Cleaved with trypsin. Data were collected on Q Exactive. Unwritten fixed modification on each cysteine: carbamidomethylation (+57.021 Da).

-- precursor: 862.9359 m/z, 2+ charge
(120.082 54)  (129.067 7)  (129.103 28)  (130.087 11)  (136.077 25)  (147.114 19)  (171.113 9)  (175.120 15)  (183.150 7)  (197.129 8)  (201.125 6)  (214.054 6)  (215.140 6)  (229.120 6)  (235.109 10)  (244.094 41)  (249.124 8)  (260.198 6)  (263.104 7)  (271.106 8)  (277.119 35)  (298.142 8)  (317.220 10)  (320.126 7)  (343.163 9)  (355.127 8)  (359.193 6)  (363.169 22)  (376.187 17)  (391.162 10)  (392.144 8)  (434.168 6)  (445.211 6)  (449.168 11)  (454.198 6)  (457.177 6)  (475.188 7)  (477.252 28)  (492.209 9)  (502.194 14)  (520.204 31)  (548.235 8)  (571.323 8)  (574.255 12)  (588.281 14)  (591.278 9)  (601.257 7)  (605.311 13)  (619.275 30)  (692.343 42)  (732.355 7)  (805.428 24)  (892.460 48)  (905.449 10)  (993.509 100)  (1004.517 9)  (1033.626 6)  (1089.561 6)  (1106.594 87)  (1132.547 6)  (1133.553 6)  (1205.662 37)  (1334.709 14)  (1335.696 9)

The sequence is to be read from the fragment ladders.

Precursor m/z = 862.9359, charge = 2+, neutral mass = 1723.857 Da.

Beginning at water plus a proton (19.018), read the y ions from the C-terminus:
y1 147.114: +128.096 = K
y2 260.198: +113.084 = L/I
y3 317.220: +57.022 = G
y4 477.252: +160.032 = C(+57.02)
y5 605.311: +128.059 = Q
y6 692.343: +87.032 = S
y7 805.428: +113.085 = L/I
y8 892.460: +87.032 = S
y9 993.509: +101.049 = T
y10 1106.594: +113.085 = L/I
y11 1205.662: +99.068 = V
y12 1334.709: +129.047 = E
Remaining mass between the last y ion and MH+: 390.16 = residues left unassigned

b-ion ladder, read starting at the N-terminus, from a single proton (1.007):
b ion 129.067: +128.060 = a gap consistent with Q, or A + G
b ion 244.094: +115.027 = D
b ion 391.162: +147.068 = F
b ion 520.204: +129.042 = E
b ion 619.275: +99.071 = V
b ion 732.355: +113.080 = L/I

Result: {128.060}DFEVLTSLSQCGLK, incomplete where a mass is shown. Mass does not tell L from I, so L stands for either.

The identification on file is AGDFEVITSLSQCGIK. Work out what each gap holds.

Gap 128.060 -> AG (128.059)
The peptide's calculated mass is 1723.845 Da.

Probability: 0.99
Fragment ions: 147.114: y1, 260.198: y2, 317.220: y3, 477.252: y4, 605.311: y5, 692.343: y6, 805.428: y7, 892.460: y8, 993.509: y9, 1106.594: y10, 1205.662: y11, 1334.709: y12, 129.067: b2, 244.094: b3, 391.162: b4, 520.204: b5, 619.275: b6, 732.355: b7, 129.103: y1-H2O, 130.087: y1-NH3, 588.281: y5-NH3, 1089.561: y10-NH3, 502.194: b5-H2O, 363.169: a4, 492.209: a5, 591.278: a6, 171.113: int. GI, 197.129: int. IT-H2O, 201.125: int. SL, 215.140: int. IT, 229.120: int. EV, 235.109: int. DF-CO, 249.124: int. FE-CO, 263.104: int. DF, 277.119: int. FE, 320.126: int. GDF, 376.187: int. FEV, 392.144: int. DFE, 449.168: int. GDFE, 120.082: imm F